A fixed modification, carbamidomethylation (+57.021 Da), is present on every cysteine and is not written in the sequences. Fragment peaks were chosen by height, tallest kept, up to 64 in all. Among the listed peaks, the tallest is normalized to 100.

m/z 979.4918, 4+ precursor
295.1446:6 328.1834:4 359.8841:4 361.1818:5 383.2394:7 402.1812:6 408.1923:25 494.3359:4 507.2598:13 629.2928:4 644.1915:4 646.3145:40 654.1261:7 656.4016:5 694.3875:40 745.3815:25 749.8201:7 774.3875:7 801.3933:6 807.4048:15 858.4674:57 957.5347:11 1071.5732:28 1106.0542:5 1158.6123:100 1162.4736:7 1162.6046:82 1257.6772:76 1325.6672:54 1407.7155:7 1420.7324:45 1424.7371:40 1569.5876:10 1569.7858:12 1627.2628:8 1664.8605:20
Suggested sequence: IQCLATSYNDGVTYYSTLVDLIVYPEEIPVDHVK
Confidence: low
Peak labels: {"LVD internal": 328.1834, "y3": 383.2394, "b3": 402.1812, "y6": 694.3875, "b7": 774.3875, "y10": 1162.6046, "y11": 1325.6672, "y12-NH3": 1407.7155, "y12": 1424.7371}
Looks chimeric with: FFPFYVSNVLVGLDEGR [z=2] - b2 295.1446, y3 361.1818, y6 646.3145, y7 745.3815, b6 801.3933, y8 858.4674, y9 957.5347, y10 1071.5732, y11 1158.6123, y12 1257.6772, y13 1420.7324, y15 1664.8605

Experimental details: Sample origin: Schistosoma mansoni. Digestion enzyme: trypsin.